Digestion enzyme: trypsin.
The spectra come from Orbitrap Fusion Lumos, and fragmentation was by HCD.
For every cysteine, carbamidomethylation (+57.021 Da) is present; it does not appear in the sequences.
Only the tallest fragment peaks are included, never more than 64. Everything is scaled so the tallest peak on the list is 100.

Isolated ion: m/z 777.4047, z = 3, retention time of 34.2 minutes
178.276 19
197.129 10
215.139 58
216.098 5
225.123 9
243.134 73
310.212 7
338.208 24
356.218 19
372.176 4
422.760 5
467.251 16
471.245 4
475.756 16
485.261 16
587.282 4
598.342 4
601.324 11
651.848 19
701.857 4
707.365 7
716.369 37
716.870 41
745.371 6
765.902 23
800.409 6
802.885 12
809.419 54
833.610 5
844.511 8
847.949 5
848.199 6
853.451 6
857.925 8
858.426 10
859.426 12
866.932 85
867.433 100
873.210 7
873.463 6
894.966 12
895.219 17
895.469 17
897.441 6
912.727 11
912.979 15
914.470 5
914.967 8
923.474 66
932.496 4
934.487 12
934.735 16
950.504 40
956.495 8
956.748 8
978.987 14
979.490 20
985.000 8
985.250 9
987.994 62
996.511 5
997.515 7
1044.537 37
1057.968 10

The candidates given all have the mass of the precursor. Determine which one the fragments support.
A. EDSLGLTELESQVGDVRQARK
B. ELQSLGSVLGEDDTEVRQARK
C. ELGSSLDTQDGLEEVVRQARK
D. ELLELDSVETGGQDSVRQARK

(D)

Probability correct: 99%
Interpreted peaks: {"844.51": "y7", "422.76": "y7 2+", "601.32": "y11 2+", "651.85": "y12 2+ +T", "716.37": "y13 2+ +E", "765.90": "y14 2+ +V", "809.42": "y15 2+ +S", "866.93": "y16 2+ +D", "923.47": "y17 2+ +L", "987.99": "y18 2+ +E", "1044.54": "y19 2+ +L", "243.13": "b2 +EL", "356.22": "b3 +L", "485.26": "b4 +E", "598.34": "b5 +L", "800.41": "b7 +DS", "978.99": "b18 2+", "707.37": "y13-H2O 2+", "857.93": "y16-H2O 2+", "858.43": "y16-NH3 2+", "914.47": "y17-H2O 2+", "979.49": "y18-NH3 2+", "225.12": "b2-H2O", "338.21": "b3-H2O", "467.25": "b4-H2O", "215.14": "a2", "216.10": "internal TGG", "471.25": "internal LELD", "716.87": "y13 2+ 13C", "867.43": "y16 2+ 13C", "914.97": "y17-H2O 2+ 13C"}